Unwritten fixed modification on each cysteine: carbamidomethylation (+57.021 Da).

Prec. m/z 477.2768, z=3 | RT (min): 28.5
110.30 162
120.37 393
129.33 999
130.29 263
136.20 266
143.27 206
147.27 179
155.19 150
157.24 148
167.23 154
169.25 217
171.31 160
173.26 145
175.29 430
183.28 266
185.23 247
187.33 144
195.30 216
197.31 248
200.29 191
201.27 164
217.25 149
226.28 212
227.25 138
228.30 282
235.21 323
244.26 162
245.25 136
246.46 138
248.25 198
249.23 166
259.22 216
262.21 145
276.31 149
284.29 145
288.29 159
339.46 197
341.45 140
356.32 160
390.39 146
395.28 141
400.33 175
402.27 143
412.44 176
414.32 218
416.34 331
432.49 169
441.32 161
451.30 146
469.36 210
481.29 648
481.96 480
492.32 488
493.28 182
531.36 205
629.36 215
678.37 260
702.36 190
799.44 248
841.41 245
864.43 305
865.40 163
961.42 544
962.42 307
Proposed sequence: KVAGIPGEFDKLR, probability 0.99
Mods: none
Elemental formula: C65H108N18O18
Calculated mass: 1428.8089 Da
Share of listed intensity explained: 33%
Backbone bonds with an ion: 9 of 12
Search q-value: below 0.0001
Source protein: Erythronate-4-phosphate dehydrogenase (pdxB, Q8XCR0)
Residues: 328-340
Protein's organism: Escherichia coli
Observed mass: 1428.809 Da
Peak identities: 120.37 [imm F], 175.29 [y1], 228.30 [b2], 235.21 [b5(2+)], 288.29 [y2], 356.32 [b4], 416.34 [y3], 441.32 [b9-18(2+) or a5], 451.30 [b5-18], 469.36 [b5], 481.29 [y8(2+)], 531.36 [y4], 678.37 [y5], 864.43 [y7], 865.40 [y7 M+1], 961.42 [y8], 962.42 [y8 M+1]

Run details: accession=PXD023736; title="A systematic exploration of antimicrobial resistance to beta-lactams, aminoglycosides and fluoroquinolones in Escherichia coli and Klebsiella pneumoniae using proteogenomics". The sample material stems from Escherichia coli. enzyme=trypsin. The instrument was Orbitrap Fusion Lumos, and the fragmentation method was HCD. Fragment tolerance: 0.5 m/z.